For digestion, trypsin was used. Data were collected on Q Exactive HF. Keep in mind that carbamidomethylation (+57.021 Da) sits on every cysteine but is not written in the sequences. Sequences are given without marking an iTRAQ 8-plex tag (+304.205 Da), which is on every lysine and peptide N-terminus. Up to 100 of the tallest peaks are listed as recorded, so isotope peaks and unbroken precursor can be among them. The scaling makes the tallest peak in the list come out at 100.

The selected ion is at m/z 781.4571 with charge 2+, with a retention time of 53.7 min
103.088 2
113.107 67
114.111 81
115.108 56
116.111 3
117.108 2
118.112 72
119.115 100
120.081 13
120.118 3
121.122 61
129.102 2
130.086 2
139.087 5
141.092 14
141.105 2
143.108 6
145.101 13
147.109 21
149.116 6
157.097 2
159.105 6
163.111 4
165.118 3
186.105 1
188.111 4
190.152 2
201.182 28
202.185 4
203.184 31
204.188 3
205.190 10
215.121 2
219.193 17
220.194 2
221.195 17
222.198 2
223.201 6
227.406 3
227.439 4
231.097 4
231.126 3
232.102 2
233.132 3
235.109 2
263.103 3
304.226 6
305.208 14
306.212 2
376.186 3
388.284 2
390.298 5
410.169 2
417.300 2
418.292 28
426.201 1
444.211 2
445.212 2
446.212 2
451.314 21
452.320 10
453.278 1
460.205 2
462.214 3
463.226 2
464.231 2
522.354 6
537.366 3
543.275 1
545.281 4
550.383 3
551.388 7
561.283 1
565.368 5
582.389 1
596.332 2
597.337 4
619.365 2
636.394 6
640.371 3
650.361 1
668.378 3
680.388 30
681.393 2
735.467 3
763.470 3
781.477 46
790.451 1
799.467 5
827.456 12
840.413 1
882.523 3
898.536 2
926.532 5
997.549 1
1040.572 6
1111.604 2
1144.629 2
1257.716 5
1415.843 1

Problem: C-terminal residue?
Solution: Lysine, symbol K.

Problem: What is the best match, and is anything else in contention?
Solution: LFDFVNAK
P(correct): 0.99

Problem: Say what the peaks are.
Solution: {"119.12": "reporter", "114.11": "reporter", "118.11": "reporter", "113.11": "reporter", "121.12": "reporter", "115.11": "reporter", "680.39": "b3", "418.29": "b1", "451.31": "y1", "827.46": "b4", "452.32": "y1 iso1", "522.35": "y2", "636.39": "y3", "1040.57": "b6", "926.53": "b5", "390.30": "a1", "565.37": "b2", "120.12": "reporter", "735.47": "y4", "882.52": "y5", "116.11": "reporter", "537.37": "a2", "1111.60": "b7", "1144.63": "y7", "898.54": "a5", "681.39": "b3 iso1", "410.17": "FDF internal", "619.37": "y3-NH3", "117.11": "reporter", "997.55": "y6"}

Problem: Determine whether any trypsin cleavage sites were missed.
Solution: Zero.

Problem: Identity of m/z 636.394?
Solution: At m/z 636.394: y3, corresponding to the last 3 residues (NAK), charge 1+.

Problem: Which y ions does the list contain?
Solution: y1, y2, y3, y4, y5, y6 and y7.

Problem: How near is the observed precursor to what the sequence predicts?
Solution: m/z calculated: 781.4635. Resulting error: -8.2 ppm.